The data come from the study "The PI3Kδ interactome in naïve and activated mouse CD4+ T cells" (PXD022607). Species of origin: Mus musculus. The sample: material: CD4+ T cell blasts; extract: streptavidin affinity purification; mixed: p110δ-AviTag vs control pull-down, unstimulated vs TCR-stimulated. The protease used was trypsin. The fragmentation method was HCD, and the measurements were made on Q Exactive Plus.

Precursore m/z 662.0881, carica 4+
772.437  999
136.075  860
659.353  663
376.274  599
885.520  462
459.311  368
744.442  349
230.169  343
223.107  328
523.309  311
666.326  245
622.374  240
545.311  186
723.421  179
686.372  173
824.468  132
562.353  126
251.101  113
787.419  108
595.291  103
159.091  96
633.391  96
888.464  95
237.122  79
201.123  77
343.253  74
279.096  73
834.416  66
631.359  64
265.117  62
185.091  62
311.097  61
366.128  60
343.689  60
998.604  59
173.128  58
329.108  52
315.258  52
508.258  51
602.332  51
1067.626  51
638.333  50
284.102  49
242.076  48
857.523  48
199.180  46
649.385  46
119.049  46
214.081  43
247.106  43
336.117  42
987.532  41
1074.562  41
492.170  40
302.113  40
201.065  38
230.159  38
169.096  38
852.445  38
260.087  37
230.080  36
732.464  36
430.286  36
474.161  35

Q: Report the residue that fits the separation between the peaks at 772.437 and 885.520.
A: A difference of 113.083 is observed; it matches leucine or isoleucine (L/I), residue mass 113.084.

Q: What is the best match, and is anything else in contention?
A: [TMT6plex]-LSDGGLLLSYDGSSYTTYM[Oxidation]K[TMT6plex], probability 0.99

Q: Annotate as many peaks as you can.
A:
* 136.075 = Y immonium
* 173.128 = int LS-CO
* 201.123 = int LS
* 223.107 = int SY-CO
* 230.169 = cleaved tag
* 237.122 = int YT-CO
* 242.076 = int SDG-H2O
* 247.106 = int YT-H2O
* 251.101 = int SY
* 260.087 = int SDG
* 265.117 = int YT
* 279.096 = int YD
* 315.258 = a1
* 336.117 = int YDG
* 343.253 = b1
* 343.689 = y3^2
* 366.128 = int SYD
* 376.274 = y1
* 430.286 = b2
* 459.311 = y2-CH4SO
* 523.309 = y2
* 545.311 = b3
* 602.332 = b4
* 622.374 = y3-CH4SO
* 631.359 = a5
* 659.353 = b5
* 686.372 = y3
* 723.421 = y4-CH4SO
* 744.442 = a6
* 772.437 = b6
* 787.419 = y4
* 824.468 = y5-CH4SO
* 857.523 = a7
* 885.520 = b7
* 888.464 = y5
* 987.532 = y6-CH4SO
* 998.604 = b8
* 1067.626 = b9-H2O
* 1074.562 = y7-CH4SO

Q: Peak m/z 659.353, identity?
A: For m/z 659.353, the assignment is b5: the first 5 residues (LSDGG), charge 1+.

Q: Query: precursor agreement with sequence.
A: With a calculated m/z of 662.0910, the error comes to -4.3 ppm.